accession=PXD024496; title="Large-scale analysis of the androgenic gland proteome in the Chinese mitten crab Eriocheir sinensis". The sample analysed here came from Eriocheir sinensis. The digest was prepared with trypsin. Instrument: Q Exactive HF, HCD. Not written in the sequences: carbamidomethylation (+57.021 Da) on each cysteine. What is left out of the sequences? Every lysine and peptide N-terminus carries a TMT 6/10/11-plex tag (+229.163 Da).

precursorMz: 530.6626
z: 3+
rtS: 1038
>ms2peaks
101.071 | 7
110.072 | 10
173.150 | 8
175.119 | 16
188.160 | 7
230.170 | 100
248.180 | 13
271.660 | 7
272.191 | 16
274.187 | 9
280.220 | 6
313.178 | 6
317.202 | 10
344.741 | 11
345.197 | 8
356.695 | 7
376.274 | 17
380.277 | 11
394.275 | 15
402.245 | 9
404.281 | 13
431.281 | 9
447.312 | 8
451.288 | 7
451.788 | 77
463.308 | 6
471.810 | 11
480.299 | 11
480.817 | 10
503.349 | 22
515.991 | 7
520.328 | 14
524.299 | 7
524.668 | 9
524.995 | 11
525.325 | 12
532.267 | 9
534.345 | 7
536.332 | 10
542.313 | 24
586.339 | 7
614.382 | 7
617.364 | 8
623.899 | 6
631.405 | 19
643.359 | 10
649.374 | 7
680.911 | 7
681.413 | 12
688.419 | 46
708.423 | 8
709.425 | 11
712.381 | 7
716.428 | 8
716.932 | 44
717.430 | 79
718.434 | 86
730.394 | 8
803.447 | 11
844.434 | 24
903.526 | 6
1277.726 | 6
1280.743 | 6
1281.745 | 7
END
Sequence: KTVDGPSAK, probability 99%
Modifications: only the fixed ones
Error: -6.1 ppm
Backbone bonds with an ion: 7 of 8
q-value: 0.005
Peptide ends: one end was not made by the enzyme
Order taken from the database: K1-T2
Peak assignments: 230.170 = tag ion | 344.741 = b2 2+ | 376.274 = y1 | 394.275 = b3 2+ | 447.312 = y2 | 451.788 = b4 2+ | 480.299 = b5 2+ | 524.995 = precursor-NH3 3+ | 525.325 = precursor-NH3 3+ iso1 | 534.345 = y3 | 688.419 = y5 | 803.447 = y6